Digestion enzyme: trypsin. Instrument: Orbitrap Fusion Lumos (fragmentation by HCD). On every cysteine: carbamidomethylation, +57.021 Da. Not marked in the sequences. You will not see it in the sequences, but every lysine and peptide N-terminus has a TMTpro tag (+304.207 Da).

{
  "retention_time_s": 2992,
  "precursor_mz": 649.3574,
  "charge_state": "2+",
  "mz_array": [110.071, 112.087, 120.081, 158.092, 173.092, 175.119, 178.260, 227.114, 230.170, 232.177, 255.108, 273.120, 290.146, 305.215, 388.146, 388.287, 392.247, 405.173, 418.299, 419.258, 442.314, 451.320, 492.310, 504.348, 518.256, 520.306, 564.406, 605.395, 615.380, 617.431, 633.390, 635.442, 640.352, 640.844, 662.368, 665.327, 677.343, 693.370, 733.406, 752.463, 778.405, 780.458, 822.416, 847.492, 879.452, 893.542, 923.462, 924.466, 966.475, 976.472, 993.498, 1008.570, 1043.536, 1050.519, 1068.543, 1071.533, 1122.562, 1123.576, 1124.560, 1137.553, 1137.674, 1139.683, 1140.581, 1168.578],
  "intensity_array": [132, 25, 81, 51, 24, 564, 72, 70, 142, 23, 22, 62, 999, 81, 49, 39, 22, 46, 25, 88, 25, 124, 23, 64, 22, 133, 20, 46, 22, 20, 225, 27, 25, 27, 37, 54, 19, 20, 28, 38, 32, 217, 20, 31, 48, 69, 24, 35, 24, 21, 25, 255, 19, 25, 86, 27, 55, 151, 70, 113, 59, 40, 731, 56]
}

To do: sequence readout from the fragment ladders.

From precursor m/z 649.3574 and charge 2+, the neutral mass comes to 1296.700 Da.

From the C-terminus, the y series, with water plus one proton (19.018) as its origin:
y1 175.119: +156.101 = R
y2 290.146: +115.027 = D
y3 405.173: +115.027 = D
y4 518.256: +113.083 = L/I
y5 665.327: +147.071 = F
y6 778.405: +113.078 = L/I
y7 879.452: +101.047 = T
Delta mass, final y ion to intact peptide (MH+): 418.26 = N with the terminal +304.21

b series | from N-terminus | start H+ (1.007):
b1 419.258: +418.251 = N with the terminal +304.21
b2 520.306: +101.048 = T
b3 633.390: +113.084 = L/I
b4 780.458: +147.068 = F
b5 893.542: +113.084 = L/I
b6 1008.570: +115.028 = D
Gap between the last b ion and the whole peptide (MH+, less water): 271.13 = possibly D + R (order not shown)

This spectrum was matched to NTLFIDDR, which has a computed mass of 1296.700 Da. The steps do not tell L from I, so the letters chosen there are not shown by the ladders.

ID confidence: firm, 99%
Ions assigned:
112.087: Imm-R-NH3
120.081: Imm-F
158.092: y1-NH3+
175.119: y1+
273.120: y2-NH3+
290.146: y2+
305.215: intact tag
388.146: y3-NH3+
405.173: y3+
419.258: b1+
492.310: a2+
518.256: y4+
520.306: b2+
605.395: a3+
615.380: b3-H2O+
633.390: b3+
640.352: p-H2O++
640.844: p-NH3++
665.327: y5+
752.463: a4+
778.405: y6+
780.458: b4+
879.452: y7+
893.542: b5+
1008.570: b6+